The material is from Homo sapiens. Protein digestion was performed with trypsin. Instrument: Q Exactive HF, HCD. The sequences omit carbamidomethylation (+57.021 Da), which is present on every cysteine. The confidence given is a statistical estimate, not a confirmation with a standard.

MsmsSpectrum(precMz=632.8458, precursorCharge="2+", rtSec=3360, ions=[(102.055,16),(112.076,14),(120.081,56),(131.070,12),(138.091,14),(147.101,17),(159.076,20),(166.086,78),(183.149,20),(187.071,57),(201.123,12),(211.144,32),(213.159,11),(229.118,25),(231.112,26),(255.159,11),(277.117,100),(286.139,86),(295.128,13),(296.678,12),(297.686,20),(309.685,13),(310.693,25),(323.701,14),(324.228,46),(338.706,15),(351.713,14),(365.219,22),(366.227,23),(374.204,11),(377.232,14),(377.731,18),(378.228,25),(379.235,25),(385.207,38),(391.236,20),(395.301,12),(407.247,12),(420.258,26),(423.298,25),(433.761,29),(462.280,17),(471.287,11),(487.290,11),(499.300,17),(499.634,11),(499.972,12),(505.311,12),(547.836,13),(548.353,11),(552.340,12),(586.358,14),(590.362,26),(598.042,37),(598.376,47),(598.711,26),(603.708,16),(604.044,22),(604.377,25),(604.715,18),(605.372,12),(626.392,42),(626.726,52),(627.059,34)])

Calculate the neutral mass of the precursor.
A neutral mass of 1263.677 Da follows from (m/z − 1.00728) × 2.

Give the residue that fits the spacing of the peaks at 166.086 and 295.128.
The interval measures 129.042 and matches glutamate (E), residue mass 129.043.

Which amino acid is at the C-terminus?
Phenylalanine, F.

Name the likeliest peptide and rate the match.
DAVVYPILVEF
Chance of being right: 99%

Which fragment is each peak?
{"277.117": "y(2)-H2O", "286.139": "b(3)", "166.086": "y(1)", "187.071": "b(2)", "120.081": "Imm-F", "324.228": "PIL internal", "385.207": "b(4)", "423.298": "PILV internal", "159.076": "a(2)", "102.055": "Imm-E", "295.128": "y(2)", "552.340": "PILVE internal", "487.290": "YPIL internal", "374.204": "YPI internal"}